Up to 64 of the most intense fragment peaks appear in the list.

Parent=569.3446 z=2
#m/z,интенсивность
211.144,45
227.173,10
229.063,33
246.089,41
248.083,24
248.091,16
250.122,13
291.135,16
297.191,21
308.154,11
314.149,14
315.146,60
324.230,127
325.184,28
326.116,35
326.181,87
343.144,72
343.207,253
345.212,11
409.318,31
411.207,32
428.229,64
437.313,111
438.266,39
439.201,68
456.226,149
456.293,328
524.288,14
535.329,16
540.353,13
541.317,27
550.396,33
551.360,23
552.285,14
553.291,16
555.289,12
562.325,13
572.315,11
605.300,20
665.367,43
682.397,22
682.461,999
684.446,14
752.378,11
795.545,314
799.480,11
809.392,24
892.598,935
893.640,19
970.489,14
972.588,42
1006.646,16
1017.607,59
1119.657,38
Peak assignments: 682.461 = y6, 892.598 = y8, 456.293 = y4, 795.545 = y7, 343.207 = y3, 456.226 = b4, 324.230 = internal PLI, 437.313 = internal PLIL, 326.181 = y3-NH3, 343.144 = b3, 439.201 = b4-NH3, 315.146 = a3, 211.144 = internal PL, 665.367 = b6-NH3, 246.089 = b2, 326.116 = b3-NH3, 229.063 = b2-NH3, 550.396 = internal PLILI, 682.397 = b6, 1006.646 = y9, 552.285 = b5-NH3
Peptide candidates: {"MNPLILIPAR": "99%"}
Chemical formula: C52H92N14O12S
Matched intensity: 84%
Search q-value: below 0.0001
Organism: Caulobacter vibrioides
Observed mass: 1136.675 Da
Order not fixed by the main ion series: P8-R10

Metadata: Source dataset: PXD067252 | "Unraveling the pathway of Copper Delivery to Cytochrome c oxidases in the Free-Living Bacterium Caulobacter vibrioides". The sample comes from Caulobacter vibrioides NA1000. Recorded for this sample: strain: NA1000; material: whole cells. The protein sample was treated with trypsin for digestion. The instrument was timsTOF Pro.